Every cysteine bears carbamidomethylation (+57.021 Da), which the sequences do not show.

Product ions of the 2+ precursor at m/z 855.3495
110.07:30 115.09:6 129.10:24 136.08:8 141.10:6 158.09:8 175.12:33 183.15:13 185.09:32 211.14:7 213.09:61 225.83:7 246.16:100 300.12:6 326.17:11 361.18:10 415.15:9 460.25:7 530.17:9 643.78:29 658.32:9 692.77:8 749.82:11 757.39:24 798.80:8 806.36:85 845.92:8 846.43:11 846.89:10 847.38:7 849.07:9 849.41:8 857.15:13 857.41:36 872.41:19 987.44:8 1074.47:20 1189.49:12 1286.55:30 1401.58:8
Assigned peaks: 158.09 -> y(1)-NH3, 175.12 -> y(1), 183.15 -> a(2), 185.09 -> int PD-CO, 211.14 -> b(2), 213.09 -> int PD, 246.16 -> y(2), 300.12 -> int PDS, 326.17 -> b(3), 361.18 -> y(3), 415.15 -> int DPDS, 460.25 -> y(4), 530.17 -> int PDSDD, 643.78 -> y(12)-H3PO4 2+, 658.32 -> y(6)-H3PO4, 692.77 -> y(12) 2+, 749.82 -> y(14)-H3PO4 2+, 757.39 -> y(7)-H3PO4, 798.80 -> y(14) 2+, 806.36 -> parent-H3PO4 2+, 872.41 -> y(8)-H3PO4, 987.44 -> y(9)-H3PO4, 1074.47 -> y(10)-H3PO4, 1189.49 -> y(11)-H3PO4, 1286.55 -> y(12)-H3PO4, 1401.58 -> y(13)-H3PO4
Candidate peptides:
* IPDPDSDDVS[Phospho]EVDAR (firm)
Mass error: +0.9 ppm
Share of listed intensity explained: 76%
Cleavages seen: 7 of 14
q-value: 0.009
From protein: SWI/SNF-related matrix-associated actin-dependent regulator of chromatin subfamily A member 4 (SMARCA4, P51532)
Location: 690-704
Taxon: Homo sapiens
Order not fixed by the main ion series: P4-E11

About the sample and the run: This sample is of Homo sapiens origin. Conditions of this sample: strain: Expi293F; material: purified recombinant PBAF complex bound to acetylated nucleosome; treatment: DSS cross-linking with ADP-BeF3. The digestion used trypsin. The instrument in this experiment was Q Exactive; ions were fragmented by HCD.